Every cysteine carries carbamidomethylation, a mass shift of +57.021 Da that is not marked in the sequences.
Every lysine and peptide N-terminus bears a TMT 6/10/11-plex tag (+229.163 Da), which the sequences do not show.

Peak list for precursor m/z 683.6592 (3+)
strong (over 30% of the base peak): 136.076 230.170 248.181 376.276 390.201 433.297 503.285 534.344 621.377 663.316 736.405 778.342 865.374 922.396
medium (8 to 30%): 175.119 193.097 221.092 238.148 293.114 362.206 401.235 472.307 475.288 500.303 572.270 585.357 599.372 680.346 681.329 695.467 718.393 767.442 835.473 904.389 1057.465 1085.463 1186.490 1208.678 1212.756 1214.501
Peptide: CICN(+0.98)SGYEVDSTGK (99%)
Calculated mass: 2047.9596 Da
Error: -1.9 ppm
Explained intensity: 79%
Backbone bonds with an ion: 13 of 13
From protein: Fibrillin-1 (FBN1, P35555)
Protein positions: 748-761
Neutral mass: 2047.956 Da
Residues whose order the peaks leave open: none
Identified fragments:
y1: 376.276
y2: 433.297
y3: 534.344
y4: 621.377
y5: 736.405
y6: 835.473
b1: 390.201
b2: 503.285
b3: 663.316
b4: 778.342
b5: 865.374
b6: 922.396
b7: 1085.463
b8: 1214.501
y5-H2O: 718.393
b6-H2O: 904.389
a1: 362.206
a2: 475.288
a7: 1057.465
internal GY-CO: 193.097
internal GY: 221.092
internal YE: 293.114
Y immonium: 136.076
whole tag: 230.170

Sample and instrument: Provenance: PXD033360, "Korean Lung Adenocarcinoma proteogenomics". In terms of species, the sample is from Homo sapiens. Sample details: material: lung tissue; clinical group: never-smoker lung adenocarcinoma without EGFR or ALK alteration; extract: tryptic peptides, high-pH reversed-phase fraction, global proteome; fraction: 1. Enzyme: trypsin. Fragmentation by HCD; spectra measured on Q Exactive.